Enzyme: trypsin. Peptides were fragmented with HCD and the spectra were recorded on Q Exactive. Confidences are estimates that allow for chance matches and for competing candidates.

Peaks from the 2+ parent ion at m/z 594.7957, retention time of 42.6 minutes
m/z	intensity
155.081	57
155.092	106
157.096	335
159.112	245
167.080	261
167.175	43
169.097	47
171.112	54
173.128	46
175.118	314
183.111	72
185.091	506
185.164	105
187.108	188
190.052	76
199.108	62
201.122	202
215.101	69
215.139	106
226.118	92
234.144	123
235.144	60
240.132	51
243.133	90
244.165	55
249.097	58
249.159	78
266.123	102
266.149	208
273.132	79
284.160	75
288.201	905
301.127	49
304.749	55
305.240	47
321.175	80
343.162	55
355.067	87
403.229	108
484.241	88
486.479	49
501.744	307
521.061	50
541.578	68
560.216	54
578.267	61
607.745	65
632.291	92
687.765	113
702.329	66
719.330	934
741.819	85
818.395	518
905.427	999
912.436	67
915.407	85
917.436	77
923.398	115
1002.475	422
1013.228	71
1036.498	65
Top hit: VSPSVSNDDLR
Confidence in the match: 99%
Molecular formula: C48H81N15O20; Matched intensity: 66%; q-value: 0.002; Observed mass: 1187.577 Da; Stretches of unproven order: V1-S2, N7-D8
Peak assignments: 905.427 y8; 719.330 y6; 288.201 y2; 818.395 y7; 185.091 int. SP; 1002.475 y9; 157.096 int. SP-CO; 175.118 y1; 501.744 y9²⁺; 167.080 int. SP-H2O; 159.112 a2; 266.149 b3-H2O; 187.108 b2; 403.229 y3; 632.291 y5; 284.160 b3; 169.097 b2-H2O